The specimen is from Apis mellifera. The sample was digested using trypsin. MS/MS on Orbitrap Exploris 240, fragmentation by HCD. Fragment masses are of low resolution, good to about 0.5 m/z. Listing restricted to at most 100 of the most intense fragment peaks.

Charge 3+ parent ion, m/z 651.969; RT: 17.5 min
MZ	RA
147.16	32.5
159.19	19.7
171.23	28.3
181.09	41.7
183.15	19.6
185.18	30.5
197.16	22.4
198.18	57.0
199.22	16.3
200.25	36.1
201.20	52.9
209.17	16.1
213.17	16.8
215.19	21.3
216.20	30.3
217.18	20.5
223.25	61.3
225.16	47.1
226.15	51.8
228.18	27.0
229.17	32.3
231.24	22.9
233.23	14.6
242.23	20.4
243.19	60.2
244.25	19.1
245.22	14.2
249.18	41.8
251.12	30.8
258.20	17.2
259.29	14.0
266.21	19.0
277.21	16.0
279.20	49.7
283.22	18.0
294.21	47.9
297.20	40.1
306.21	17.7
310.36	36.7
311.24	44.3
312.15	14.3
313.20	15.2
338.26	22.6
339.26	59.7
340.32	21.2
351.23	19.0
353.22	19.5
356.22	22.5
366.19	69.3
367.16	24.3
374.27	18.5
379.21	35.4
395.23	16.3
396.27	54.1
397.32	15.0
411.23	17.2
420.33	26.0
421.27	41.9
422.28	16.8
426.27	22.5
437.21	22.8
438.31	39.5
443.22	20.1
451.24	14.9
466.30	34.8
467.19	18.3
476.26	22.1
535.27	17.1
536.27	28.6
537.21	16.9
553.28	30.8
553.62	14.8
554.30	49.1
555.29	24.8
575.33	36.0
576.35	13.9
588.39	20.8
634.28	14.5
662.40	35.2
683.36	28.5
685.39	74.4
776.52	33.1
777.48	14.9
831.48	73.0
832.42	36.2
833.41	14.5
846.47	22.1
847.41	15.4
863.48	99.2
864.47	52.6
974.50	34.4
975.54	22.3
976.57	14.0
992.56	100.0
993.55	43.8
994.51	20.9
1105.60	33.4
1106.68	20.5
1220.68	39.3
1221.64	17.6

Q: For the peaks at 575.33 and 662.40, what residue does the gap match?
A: Observed 87.07, residue mass 87.03, matched to serine (S).

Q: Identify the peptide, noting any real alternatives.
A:
1. QNLGASYDIESNSHQYK | 99%

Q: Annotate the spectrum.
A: {"y1": 147.16, "a2": 215.19, "b2-H2O": 225.16, "b2-NH3": 226.15, "b2": 243.19, "y2": 310.36, "b3-H2O": 338.26, "b3-NH3": 339.26, "b3": 356.22, "b4-H2O": 395.23, "b4-NH3": 396.27, "b4-NH3 iso1": 397.32, "y3-H2O": 420.33, "y3": 438.31, "b5-H2O": 466.30, "y9^2": 553.28, "y4": 575.33, "y4 iso1": 576.35, "y5": 662.40, "y6": 776.52, "y6 iso1": 777.48, "y7-NH3": 846.47, "y7-NH3 iso1": 847.41, "y7": 863.48, "y7 iso1": 864.47, "y8": 992.56, "y8 iso1": 993.55, "y9": 1105.60, "y9 iso1": 1106.68, "y10": 1220.68, "y10 iso1": 1221.64}

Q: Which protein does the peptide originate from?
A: Hexamerin 110 (Hex110, A0A7M6UMR7), residues 53 to 69.

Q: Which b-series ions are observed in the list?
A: b2 and b3.

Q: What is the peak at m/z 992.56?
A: Assignment for m/z 992.56: y8, i.e. the last 8 residues (ESNSHQYK), charge 1+.

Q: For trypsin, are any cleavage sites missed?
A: Missed cleavages: none.